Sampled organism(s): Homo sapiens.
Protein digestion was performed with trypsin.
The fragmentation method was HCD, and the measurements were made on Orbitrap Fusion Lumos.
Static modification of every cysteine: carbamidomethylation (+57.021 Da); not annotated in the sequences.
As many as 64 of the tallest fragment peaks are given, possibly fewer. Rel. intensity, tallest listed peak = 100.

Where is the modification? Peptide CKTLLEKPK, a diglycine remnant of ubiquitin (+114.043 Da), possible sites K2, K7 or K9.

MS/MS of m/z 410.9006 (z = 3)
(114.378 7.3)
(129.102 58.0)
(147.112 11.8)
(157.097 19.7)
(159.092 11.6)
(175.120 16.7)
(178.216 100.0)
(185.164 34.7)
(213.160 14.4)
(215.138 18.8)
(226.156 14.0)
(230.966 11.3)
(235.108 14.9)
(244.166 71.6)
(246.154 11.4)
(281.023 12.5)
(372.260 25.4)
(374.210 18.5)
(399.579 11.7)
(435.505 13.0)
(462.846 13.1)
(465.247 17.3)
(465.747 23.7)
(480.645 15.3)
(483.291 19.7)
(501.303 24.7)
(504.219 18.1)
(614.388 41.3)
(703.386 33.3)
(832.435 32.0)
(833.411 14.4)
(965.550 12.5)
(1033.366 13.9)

Localization to K2 is in line with y3 at 372.260, y4 at 501.303 and y5 at 614.388; localization to K7 is not. Localization to K2 is in line with y2 at 244.166, y3 at 372.260 and y5 at 614.388; localization to K9 is not. site: K2 | peptide: CK[GG]TLLEKPK.

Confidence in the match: 99%
Annotated peaks: 129.102 [y1-H2O], 147.112 [y1], 226.156 [y2-H2O], 244.166 [y2], 372.260 [y3], 483.291 [y4-H2O], 501.303 [y4], 504.219 [b3], 614.388 [y5]